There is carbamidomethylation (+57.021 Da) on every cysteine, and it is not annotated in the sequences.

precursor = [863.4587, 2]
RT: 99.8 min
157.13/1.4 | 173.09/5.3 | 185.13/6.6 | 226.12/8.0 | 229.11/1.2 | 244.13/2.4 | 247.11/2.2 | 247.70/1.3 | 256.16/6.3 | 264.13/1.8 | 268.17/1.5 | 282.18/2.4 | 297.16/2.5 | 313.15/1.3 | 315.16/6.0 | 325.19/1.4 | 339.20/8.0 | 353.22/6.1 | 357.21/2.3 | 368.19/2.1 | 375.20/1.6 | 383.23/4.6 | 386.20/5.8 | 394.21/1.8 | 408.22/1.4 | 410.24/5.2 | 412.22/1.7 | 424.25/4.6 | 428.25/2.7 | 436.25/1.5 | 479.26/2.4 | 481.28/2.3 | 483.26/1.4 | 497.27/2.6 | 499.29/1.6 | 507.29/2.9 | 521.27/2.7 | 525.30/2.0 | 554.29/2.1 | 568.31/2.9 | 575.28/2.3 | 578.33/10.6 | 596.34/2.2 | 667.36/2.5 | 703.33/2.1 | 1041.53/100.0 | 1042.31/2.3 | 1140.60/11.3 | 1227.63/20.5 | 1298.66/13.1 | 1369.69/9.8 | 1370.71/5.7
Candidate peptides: {"LAATAASVPQLQAEAER": "confident, 99%"}
Modified residues: none
Calculated monoisotopic mass: 1724.9057 Da
Share of listed intensity explained: 74%
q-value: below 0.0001
Species: Pseudomonas aeruginosa
Observed mass: 1724.903 Da
Peak identities: y3 (375.20), y5 (575.28), y6 (703.33), y9 (1041.53), y9^2 (521.27), y10 (1140.60), y11 (1227.63), y12 (1298.66), y13 (1369.69), b2 (185.13), b3 (256.16), b4 (357.21), b5 (428.25), b6 (499.29), b4-18 (339.20), b5-18 (410.24), b6-18 (481.28), b7-18 (568.31), a2 (157.13), AT internal (173.09), PQ internal (226.12), AAT internal (244.13), AATA internal (315.16), VPQ internal (325.19), SVPQ internal (412.22)

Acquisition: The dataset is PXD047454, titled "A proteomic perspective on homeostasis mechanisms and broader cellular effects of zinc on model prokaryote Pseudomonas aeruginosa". Source species: Pseudomonas aeruginosa PAO1. Cell pellets lysed in HEPES/SDS, benzonase, DTT/iodoacetamide, magnetic bead (SP3-like) clean-up, trypsin digestion; C18 nanoLC 240-min gradient on Q Exactive, DDA top10 and DIA 24 m/z windows. Recorded for this sample: material: cells; medium: M9 minimal medium; time: 16 h (mid-log phase). Protease used: trypsin. MS instrument: Q Exactive.